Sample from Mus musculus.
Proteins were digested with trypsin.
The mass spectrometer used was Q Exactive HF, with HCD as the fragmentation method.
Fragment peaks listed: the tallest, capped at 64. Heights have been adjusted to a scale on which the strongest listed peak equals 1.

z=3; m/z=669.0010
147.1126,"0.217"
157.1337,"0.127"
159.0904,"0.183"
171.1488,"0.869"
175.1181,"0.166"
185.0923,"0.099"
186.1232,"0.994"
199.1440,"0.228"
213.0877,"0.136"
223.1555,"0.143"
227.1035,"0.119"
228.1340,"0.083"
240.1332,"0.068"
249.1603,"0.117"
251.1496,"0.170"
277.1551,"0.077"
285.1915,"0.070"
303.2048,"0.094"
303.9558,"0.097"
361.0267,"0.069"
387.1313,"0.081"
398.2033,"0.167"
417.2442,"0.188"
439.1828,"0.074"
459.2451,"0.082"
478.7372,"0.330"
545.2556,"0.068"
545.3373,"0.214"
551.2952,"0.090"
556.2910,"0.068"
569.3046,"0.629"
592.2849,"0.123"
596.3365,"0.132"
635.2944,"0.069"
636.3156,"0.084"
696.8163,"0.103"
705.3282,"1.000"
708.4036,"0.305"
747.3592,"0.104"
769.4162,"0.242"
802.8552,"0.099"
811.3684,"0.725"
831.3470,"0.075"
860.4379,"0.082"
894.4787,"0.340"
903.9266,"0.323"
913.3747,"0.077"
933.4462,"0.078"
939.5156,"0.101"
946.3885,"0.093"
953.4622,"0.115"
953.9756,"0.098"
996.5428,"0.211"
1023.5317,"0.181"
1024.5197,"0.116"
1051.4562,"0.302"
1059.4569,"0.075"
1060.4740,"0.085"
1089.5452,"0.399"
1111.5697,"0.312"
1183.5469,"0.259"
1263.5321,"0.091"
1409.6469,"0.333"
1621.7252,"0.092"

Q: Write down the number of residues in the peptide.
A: 17 residues long.

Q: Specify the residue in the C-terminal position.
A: Residue: lysine (K).

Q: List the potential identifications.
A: VVGKPDPEC[Carbamidomethyl]EWYKNGVK
Confidence: almost certain

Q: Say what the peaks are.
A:
705.3282  y11++
186.1232  internal-GK
171.1488  a2
811.3684  y13++
894.4787  y7
1409.6469  y11
903.9266  y15++
708.4036  y6
1183.5469  y9
199.1440  b2
147.1126  y1
545.3373  y5
417.2442  y4
159.0904  Imm-W
1023.5317  y8
398.2033  internal-GKPD
213.0877  internal-PD
596.3365  b6
592.2849  y9++
227.1035  internal-PE
953.4622  y16++
696.8163  y11-NH3++
185.0923  internal-PD-CO
802.8552  y13-NH3++
303.2048  y3
1621.7252  y13
387.1313  internal-PEC[Carbamidomethyl]
439.1828  internal-PDPE
285.1915  y3-H2O
Probable co-eluting peptide: GAVDGGLSIPHSTK, 2+, precursor 669.86. Ions: b3 228.1340, y5 569.3046, y7 769.4162, y10 996.5428, y11 1111.5697